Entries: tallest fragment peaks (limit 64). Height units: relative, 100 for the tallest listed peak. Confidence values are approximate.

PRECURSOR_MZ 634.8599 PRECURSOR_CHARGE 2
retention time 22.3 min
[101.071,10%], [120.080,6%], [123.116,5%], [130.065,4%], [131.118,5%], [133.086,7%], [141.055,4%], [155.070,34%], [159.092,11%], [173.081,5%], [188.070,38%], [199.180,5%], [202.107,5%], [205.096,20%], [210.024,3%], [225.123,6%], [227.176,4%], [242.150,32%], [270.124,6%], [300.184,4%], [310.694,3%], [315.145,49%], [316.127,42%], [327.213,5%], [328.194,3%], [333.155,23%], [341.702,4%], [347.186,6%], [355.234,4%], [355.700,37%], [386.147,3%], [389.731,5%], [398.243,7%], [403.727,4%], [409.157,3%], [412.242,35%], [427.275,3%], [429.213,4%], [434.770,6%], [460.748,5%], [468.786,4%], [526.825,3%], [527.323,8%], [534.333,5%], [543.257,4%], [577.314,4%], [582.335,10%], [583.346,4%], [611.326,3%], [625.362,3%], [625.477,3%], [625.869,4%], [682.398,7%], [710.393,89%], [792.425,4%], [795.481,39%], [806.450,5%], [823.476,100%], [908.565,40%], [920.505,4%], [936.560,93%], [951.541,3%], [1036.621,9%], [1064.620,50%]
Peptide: AVRSPAQILQW 99%
Modifications: none
Chemical formula: C58H93N17O15
Monoisotopic mass: 1267.7037 Da
Error: +1.2 ppm
Matched intensity: 76%
Cleavages seen: 6 of 10
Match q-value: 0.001
Measured neutral mass: 1267.705 Da
Specificity: one end was not made by the enzyme
Residues whose order the peaks leave open: A1-R3, S4-A6
Explained peaks: 101.071 is imm Q, 159.092 is imm W, 199.180 is IL-CO internal, 205.096 is y1, 227.176 is IL internal, 242.150 is QI internal, 315.145 is y2-H2O, 316.127 is y2-NH3, 327.213 is b3, 333.155 is y2, 347.186 is b7-NH3++, 355.234 is QIL internal, 355.700 is b7++, 403.727 is b8-NH3++, 412.242 is b8++, 429.213 is y3-NH3, 468.786 is b9++, 582.335 is b6, 682.398 is a7, 710.393 is b7, 795.481 is a8, 806.450 is b8-NH3, 823.476 is b8, 908.565 is a9, 936.560 is b9, 1036.621 is a10, 1064.620 is b10

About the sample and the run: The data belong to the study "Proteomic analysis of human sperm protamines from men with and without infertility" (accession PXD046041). This sample is of Homo sapiens origin. Conditions of this sample: material: sperm; extract: acid-extracted protamines, gel bands of protamine 1 and 2. The protease used was chymotrypsin. Recorded on Orbitrap Fusion Lumos.